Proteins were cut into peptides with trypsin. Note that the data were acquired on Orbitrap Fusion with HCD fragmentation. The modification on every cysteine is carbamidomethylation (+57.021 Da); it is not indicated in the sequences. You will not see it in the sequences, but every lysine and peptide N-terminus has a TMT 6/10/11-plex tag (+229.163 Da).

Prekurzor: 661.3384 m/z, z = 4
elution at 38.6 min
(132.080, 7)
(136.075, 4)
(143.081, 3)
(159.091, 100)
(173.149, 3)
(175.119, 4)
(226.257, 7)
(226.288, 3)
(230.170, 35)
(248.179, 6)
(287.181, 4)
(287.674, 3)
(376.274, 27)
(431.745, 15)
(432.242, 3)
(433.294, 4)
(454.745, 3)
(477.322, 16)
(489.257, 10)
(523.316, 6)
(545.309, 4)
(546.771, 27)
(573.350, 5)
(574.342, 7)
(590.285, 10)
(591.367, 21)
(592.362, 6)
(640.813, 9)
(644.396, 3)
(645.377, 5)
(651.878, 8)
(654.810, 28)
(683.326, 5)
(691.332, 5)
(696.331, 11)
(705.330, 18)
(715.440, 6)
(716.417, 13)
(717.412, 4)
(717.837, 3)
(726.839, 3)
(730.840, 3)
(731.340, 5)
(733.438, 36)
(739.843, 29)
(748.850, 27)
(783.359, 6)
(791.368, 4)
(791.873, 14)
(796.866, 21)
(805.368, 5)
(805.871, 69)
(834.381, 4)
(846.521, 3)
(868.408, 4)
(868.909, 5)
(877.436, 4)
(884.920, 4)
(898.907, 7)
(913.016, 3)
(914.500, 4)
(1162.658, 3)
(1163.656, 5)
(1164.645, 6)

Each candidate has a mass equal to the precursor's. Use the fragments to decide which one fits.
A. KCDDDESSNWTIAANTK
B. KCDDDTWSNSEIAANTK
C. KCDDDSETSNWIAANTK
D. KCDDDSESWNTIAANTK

Option C: KCDDDSETSNWIAANTK.

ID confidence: almost certain
Marked peaks: AA internal at 143.081; immonium W at 159.091; whole tag at 230.170; y(3)-H2O^2 at 287.181; y(3)-NH3^2 at 287.674; y(1) at 376.274; b(3)^2 at 431.745; y(2) at 477.322; b(4)^2 at 489.257; b(5)^2 at 546.771; y(3)-H2O at 573.350; y(3)-NH3 at 574.342; b(6)^2 at 590.285; y(3) at 591.367; y(4)-H2O at 644.396; y(4)-NH3 at 645.377; b(7)^2 at 654.810; b(8)-H2O^2 at 696.331; b(8)^2 at 705.330; y(5)-NH3 at 716.417; y(5) at 733.438; b(9)-H2O^2 at 739.843; b(9)^2 at 748.850; b(10)-H2O^2 at 796.866; b(10)^2 at 805.871; y(6) at 846.521; b(11)^2 at 898.907